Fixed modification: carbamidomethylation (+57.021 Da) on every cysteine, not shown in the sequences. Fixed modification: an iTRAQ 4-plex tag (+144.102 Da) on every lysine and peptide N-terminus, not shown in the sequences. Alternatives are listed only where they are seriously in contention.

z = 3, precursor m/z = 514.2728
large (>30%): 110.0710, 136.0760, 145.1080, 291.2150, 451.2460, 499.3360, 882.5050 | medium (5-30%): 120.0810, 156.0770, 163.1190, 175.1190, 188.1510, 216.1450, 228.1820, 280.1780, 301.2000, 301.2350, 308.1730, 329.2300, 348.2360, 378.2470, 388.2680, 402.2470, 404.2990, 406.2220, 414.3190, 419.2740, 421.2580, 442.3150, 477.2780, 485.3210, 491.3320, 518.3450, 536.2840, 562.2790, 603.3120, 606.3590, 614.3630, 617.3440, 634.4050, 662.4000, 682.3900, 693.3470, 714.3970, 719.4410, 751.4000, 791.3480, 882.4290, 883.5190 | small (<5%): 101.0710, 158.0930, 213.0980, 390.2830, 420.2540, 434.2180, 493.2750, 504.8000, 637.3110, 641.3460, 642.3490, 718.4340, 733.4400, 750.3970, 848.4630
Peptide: ALLGYADNQCK (confidence 99%)
Formula: C61[13C]6H109N17[15N]2O20S
Bond coverage: 9 of 10
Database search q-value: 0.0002
Organism: Mus musculus
Observed mass: 1539.797 Da
Residues the ladder does not order: N8-Q9
Peak identities: 101.0710 Imm-Q, 136.0760 Imm-Y, 145.1080 intact tag, 188.1510 a1, 216.1450 b1, 291.2150 y1, 301.2350 a2, 329.2300 b2, 414.3190 a3, 434.2180 y2-NH3, 442.3150 b3, 451.2460 y2, 499.3360 b4, 562.2790 y3-NH3, 634.4050 a5, 662.4000 b5, 693.3470 y4, 733.4400 b6, 791.3480 y5-NH3, 848.4630 b7

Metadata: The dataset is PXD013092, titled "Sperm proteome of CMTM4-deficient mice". The sample originates from Mus musculus. The sample: material: sperm; itraq mix: Cmtm4 knockout and wild type. Protein digestion was performed with trypsin. These spectra were measured on Q Exactive.